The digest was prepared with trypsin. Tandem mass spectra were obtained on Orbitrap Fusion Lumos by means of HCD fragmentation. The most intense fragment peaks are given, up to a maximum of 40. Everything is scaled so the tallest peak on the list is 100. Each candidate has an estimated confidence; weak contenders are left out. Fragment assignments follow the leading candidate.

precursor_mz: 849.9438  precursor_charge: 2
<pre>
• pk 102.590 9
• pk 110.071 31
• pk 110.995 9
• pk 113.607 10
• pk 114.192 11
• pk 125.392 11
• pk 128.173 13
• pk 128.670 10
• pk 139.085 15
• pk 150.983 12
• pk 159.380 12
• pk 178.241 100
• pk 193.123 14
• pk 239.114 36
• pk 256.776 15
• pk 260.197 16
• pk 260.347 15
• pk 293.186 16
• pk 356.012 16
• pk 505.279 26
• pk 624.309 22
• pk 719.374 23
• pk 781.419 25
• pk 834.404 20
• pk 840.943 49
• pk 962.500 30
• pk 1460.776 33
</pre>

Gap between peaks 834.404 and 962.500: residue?
They sit 128.096 apart, and that matches lysine (K) (residue mass 128.095).

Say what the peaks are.
immonium H 110.071
b2 239.114
y2 260.197
y4 505.279
b6 624.309
y6 719.374
y14^2 781.419
y7 834.404
prec-18^2 840.943
y8 962.500
y13 1460.776

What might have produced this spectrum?
HTGTLNIKDVDMNIK
Estimated probability: 99%

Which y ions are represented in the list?
y2, y4, y6, y7, y8, y13 and y14.

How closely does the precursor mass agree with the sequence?
The computed m/z is 849.9458; the error is therefore -2.4 ppm.

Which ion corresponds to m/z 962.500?
mz=962.500; ion=y8; description=the last 8 residues (KDVDMNIK), charge 1+

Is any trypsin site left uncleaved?
1; cleavage was missed after K8.